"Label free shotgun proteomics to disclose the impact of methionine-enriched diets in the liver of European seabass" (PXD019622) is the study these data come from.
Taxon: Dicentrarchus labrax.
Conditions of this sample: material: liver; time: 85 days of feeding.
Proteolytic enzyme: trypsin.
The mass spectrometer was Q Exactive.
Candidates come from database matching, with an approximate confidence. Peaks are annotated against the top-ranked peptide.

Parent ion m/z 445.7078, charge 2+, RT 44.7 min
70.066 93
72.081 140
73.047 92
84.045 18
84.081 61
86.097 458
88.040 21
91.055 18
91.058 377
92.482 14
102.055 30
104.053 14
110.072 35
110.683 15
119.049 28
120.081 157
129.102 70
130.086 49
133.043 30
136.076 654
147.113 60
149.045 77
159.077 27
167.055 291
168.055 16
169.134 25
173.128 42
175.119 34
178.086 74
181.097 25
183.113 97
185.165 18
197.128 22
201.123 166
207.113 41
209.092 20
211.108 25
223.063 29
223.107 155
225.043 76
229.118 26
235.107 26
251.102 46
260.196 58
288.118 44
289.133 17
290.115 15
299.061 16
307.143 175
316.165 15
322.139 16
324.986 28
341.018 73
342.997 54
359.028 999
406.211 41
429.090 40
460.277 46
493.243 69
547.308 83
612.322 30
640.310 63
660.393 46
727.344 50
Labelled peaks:
imm. V	72.081
imm. K-17	84.081
imm. F	120.081
y1-18	129.102
y1-17	130.086
imm. C(cam)	133.043
imm. Y	136.076
y1	147.113
a2	223.107
b2	251.102
y2-18	289.133
y2-17	290.115
y2	307.143
internal-SFS	322.139
y3	406.211
y4	493.243
y5	640.310
y6	727.344
Best hit: YSFSVC(cam)K [high, 99%]
Elemental formula: C40H59N9O12S
Share of listed intensity explained: 32%
Backbone bonds with an ion: 6 of 6
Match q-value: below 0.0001
Neutral mass: 889.401 Da